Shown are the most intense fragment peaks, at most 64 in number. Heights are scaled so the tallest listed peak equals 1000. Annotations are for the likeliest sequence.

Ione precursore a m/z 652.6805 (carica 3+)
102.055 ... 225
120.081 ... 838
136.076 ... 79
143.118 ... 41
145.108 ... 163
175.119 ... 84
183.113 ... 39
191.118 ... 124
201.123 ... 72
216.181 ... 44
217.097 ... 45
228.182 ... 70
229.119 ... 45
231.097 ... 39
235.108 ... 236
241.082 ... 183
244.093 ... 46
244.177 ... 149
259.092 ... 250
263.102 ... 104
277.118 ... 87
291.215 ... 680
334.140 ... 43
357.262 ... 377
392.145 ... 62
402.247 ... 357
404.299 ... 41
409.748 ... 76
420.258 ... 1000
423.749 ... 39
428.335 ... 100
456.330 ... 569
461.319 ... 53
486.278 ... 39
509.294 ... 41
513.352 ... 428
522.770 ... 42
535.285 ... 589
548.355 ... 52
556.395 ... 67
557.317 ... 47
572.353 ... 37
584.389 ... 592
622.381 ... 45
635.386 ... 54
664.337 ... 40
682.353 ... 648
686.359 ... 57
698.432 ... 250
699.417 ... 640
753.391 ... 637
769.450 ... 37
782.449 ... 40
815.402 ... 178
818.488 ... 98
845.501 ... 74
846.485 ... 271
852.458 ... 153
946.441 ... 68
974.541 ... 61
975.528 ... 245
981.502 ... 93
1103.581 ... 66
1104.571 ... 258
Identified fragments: imm(E) at 102.055, imm(F) at 120.081, tag ion at 145.108, EV-CO internal at 201.123, a1 at 216.181, EV internal at 229.119, EE-CO internal at 231.097, N[+0.9840]F-CO internal at 235.108, EE-H2O internal at 241.082, GAN[+0.9840] internal at 244.093, b1 at 244.177, EE internal at 259.092, N[+0.9840]F internal at 263.102, FE internal at 277.118, y1 at 291.215, AN[+0.9840]F internal at 334.140, b2 at 357.262, N[+0.9840]FE internal at 392.145, y2-H2O at 402.247, y2 at 420.258, a3 at 428.335, b3 at 456.330, b4 at 513.352, y3 at 535.285, a5 at 556.395, b5 at 584.389, y4-H2O at 664.337, y4 at 682.353, b6 at 699.417, y5 at 753.391, a7 at 818.488, b7 at 846.485, y6 at 852.458, b8 at 975.528, y7 at 981.502, b9 at 1104.571
Top hit: [+144.1021]-VLVGAN[+0.9840]FEEVAFDEK[+144.1021]
Confidence in the match: 98%
Modifications: an iTRAQ 4-plex tag on the N-terminus, deamidation on N6 and an iTRAQ 4-plex tag on K15; Chemical formula: C84[13C]6H138N18[15N]2O28; Theoretical neutral mass: 1955.0131 Da; Precursor error: +3.3 ppm; Intensity explained: 85%; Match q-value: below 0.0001; Order taken from the database: none

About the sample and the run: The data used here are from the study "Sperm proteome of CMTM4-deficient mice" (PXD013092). Sample: Mus musculus. Sample details: material: sperm; itraq mix: Cmtm4 knockout and wild type. Enzymatic digestion was performed using trypsin. Instrument of acquisition: Q Exactive.